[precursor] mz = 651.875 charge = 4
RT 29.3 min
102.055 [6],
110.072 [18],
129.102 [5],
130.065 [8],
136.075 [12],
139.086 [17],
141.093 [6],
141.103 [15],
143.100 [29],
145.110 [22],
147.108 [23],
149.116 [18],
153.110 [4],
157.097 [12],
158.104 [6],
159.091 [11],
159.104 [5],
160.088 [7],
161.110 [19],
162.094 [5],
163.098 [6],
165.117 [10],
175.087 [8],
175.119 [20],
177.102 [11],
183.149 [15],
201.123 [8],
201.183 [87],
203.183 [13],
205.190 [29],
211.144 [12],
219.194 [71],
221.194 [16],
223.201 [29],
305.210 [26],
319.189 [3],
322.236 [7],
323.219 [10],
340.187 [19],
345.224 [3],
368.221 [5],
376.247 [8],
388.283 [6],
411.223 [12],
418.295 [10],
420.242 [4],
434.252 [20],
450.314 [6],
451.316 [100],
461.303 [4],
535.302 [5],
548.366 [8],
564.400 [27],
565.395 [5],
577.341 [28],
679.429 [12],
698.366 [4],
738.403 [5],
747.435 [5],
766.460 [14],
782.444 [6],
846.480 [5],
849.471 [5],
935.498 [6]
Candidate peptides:
1. (itraq8)-ETWK(itraq8)PLEAAGFSDLK(itraq8) 0.99
Explained intensity: 30%
Cleavages seen: 9 of 14
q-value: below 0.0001
Source protein: Thiol methyltransferase 1A (A0A3Q1FMX8)
Organism: Acanthochromis polyacanthus
Neutral mass: 2603.471 Da
Fragment assignments: 451.316 is y1, 577.341 is b4++, 564.400 is y2, 305.210 is cleaved tag, 434.252 is b1, 340.187 is int. PLE, 766.460 is y4, 679.429 is y3, 411.223 is int. PLEA, 159.091 is W immonium, 782.444 is b8++, 102.055 is E immonium, 846.480 is b10++, 535.302 is b2

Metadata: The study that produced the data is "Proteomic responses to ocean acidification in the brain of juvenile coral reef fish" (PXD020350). This sample is of Acanthochromis polyacanthus origin. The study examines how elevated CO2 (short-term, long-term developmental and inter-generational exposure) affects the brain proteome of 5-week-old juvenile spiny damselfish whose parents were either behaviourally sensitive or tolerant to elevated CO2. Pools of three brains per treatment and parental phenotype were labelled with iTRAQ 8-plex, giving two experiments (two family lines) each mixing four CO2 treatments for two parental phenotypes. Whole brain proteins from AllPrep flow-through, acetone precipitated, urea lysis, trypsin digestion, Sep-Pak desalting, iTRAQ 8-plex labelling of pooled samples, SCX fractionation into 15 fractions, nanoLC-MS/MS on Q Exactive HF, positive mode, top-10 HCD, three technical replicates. Recorded for this sample: material: whole brain; time: juvenile, 5 weeks old; extract: protein, tryptic peptides, SCX fractionated; mixed channels: control and elevated CO2 (short-term, long-term, inter-generational) for sensitive and tolerant parental phenotypes. Digestion: trypsin. Spectra were acquired on Q Exactive HF.